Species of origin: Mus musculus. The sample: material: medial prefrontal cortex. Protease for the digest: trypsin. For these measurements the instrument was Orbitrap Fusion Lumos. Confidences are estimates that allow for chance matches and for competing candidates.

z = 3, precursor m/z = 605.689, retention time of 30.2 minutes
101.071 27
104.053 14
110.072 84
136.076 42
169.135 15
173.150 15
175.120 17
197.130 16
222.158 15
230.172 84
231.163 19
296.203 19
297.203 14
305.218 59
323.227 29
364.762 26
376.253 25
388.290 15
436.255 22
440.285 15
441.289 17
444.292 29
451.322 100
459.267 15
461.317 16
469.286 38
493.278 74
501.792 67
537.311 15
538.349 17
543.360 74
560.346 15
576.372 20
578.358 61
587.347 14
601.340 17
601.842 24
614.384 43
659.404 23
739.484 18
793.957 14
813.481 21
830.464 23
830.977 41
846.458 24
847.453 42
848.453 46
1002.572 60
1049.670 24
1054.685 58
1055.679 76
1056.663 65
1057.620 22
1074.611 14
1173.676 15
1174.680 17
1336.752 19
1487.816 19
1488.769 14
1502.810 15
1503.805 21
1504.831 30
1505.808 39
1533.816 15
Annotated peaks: 451.32: y1 +K(tmtpro), 614.38: y2 +Y, 813.48: y4 +AQ, 461.32: b1 +(tmtpro)-R, 231.16: b1(2+), 1002.57: b6, 501.79: b6(2+), 537.31: b7(2+) +A, 601.34: b8(2+) +Q, 543.36: b2-17, 739.48: b4-17, 493.28: b6-17(2+), 101.07: immonium Q, 104.05: immonium M, 136.08: immonium Y, 305.22: intact tag, 601.84: b8(2+) iso1
Proposed peptides:
1. (tmtpro)-RVPVMDAQYK(tmtpro) (prob. 99%)
Formula: C69[13C]14H137N17[15N]4O21S
Matched intensity: 34%
Bonds covered: 5 of 9
Protein match: Nesprin-1 (Syne1, Q6ZWR6)
Protein's organism: Mus musculus
Residues whose order the peaks leave open: V2-D6